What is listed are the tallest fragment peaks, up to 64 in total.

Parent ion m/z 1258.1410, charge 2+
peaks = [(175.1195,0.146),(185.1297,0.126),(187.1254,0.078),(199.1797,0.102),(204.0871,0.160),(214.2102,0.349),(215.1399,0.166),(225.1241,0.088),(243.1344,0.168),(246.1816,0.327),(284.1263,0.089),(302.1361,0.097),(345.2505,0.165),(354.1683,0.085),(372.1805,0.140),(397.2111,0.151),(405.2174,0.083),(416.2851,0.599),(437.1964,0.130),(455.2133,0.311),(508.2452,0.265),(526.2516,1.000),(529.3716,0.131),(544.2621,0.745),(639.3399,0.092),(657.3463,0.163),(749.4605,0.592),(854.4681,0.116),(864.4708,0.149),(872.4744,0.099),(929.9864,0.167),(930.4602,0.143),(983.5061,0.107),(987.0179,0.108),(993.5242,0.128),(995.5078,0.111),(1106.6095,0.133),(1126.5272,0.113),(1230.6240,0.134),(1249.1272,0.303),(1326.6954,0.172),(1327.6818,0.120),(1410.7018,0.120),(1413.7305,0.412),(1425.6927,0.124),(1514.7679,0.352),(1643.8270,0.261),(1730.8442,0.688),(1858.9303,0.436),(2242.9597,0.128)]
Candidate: EIETAIKSETSGYLEDGYLAVVK
P(correct): 0.99
Other candidates: none found
Molecular formula: C112H179N25O40
Monoisotopic mass: 2514.2741 Da
Intensity explained: 76%
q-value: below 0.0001
Measured neutral mass: 2514.267 Da
Peak annotations: 185.1297 is AI internal; 215.1399 is a2; 225.1241 is b2-H2O; 243.1344 is b2; 246.1816 is y2; 284.1263 is ETA-H2O internal; 302.1361 is ETA internal; 345.2505 is y3; 354.1683 is b3-H2O; 372.1805 is b3; 416.2851 is y4; 455.2133 is b4-H2O; 526.2516 is b5-H2O; 529.3716 is y5; 544.2621 is b5; 639.3399 is b6-H2O; 657.3463 is b6; 749.4605 is y7; 854.4681 is b8-H2O; 872.4744 is b8; 929.9864 is y17²⁺; 983.5061 is b9-H2O; 993.5242 is y9; 1106.6095 is y10; 1249.1272 is precursor-H2O²⁺; 1326.6954 is y12; 1413.7305 is y13; 1514.7679 is y14; 1643.8270 is y15; 1730.8442 is y16; 1858.9303 is y17

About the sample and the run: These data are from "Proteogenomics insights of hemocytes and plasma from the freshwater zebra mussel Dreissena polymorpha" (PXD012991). Sample origin: Dreissena polymorpha. Peptides were generated by digestion with trypsin. Instrument: Q Exactive.